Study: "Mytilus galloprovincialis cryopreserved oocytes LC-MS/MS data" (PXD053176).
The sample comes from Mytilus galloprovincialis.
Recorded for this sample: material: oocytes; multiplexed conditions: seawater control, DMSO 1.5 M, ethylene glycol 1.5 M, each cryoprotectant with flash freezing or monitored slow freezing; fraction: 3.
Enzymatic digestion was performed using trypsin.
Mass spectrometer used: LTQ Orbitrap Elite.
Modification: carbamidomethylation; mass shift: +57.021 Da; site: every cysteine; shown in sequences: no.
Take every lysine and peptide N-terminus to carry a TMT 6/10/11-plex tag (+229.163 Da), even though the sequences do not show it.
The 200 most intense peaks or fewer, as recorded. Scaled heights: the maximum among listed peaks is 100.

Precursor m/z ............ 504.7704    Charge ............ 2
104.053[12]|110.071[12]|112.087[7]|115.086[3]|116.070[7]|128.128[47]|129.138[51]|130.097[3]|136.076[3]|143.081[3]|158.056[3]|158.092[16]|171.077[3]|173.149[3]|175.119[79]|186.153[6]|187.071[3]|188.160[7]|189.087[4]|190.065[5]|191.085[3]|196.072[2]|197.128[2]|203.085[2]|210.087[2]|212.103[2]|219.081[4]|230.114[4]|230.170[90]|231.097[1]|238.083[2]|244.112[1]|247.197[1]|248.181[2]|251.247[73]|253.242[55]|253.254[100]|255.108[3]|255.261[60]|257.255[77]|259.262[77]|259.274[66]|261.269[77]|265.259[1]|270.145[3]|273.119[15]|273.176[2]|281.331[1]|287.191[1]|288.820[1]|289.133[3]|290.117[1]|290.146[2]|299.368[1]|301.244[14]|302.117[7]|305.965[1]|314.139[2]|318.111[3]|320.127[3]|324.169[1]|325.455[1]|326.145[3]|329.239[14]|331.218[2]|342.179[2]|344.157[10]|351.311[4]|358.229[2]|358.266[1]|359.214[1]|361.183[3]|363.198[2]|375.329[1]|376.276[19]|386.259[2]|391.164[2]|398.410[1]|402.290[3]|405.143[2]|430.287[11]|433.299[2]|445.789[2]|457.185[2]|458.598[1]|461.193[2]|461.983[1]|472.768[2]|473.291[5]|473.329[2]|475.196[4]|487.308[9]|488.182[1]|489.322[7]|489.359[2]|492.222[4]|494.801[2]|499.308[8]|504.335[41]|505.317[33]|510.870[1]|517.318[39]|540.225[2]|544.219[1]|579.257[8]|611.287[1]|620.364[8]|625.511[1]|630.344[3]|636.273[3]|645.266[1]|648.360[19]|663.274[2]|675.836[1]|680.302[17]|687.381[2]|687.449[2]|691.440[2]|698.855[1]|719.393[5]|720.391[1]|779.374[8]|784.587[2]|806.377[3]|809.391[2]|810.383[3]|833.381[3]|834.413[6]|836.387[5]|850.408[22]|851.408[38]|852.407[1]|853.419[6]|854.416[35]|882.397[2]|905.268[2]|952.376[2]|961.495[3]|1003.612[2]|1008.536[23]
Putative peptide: VTSMADR
ID confidence: 99%
Alternative assignments: none in contention
Formula: C38[13C]4H74N11[15N]O14S; Share of listed intensity explained: 35%; Cleavages seen: 6 of 6; Source protein: ribose-phosphate diphosphokinase (MGAL_10B054929, A0A8B6BMP0); Position in protein: 197-203; Taxon: Mytilus galloprovincialis; Neutral mass: 1007.526 Da; Residues whose order the peaks leave open: none
Peaks accounted for: y1 (175.12) | y2 (290.15) | y3 (361.18) | y4 (492.22) | y5 (579.26) | y6 (680.30) | b1 (329.24) | b2 (430.29) | b3 (517.32) | b4 (648.36) | b5 (719.39) | y1-NH3 (158.09) | y2-NH3 (273.12) | y3-NH3 (344.16) | y4-NH3 (475.20) | y6-NH3 (663.27) | b3-H2O (499.31) | b4-H2O (630.34) | a1 (301.24) | a2 (402.29) | a3 (489.32) | a4 (620.36) | parent (1008.54) | int(SMA) (290.12) | int(TSM-H2O) (302.12) | int(MAD) (318.11) | int(TSM) (320.13) | int(TSMA) (391.16) | int(SMAD) (405.14) | imm. M (104.05) | imm. R-NH3 (112.09) | intact tag (230.17) | reporter ion (128.13) | reporter ion (129.14) | b5 iso1 (720.39)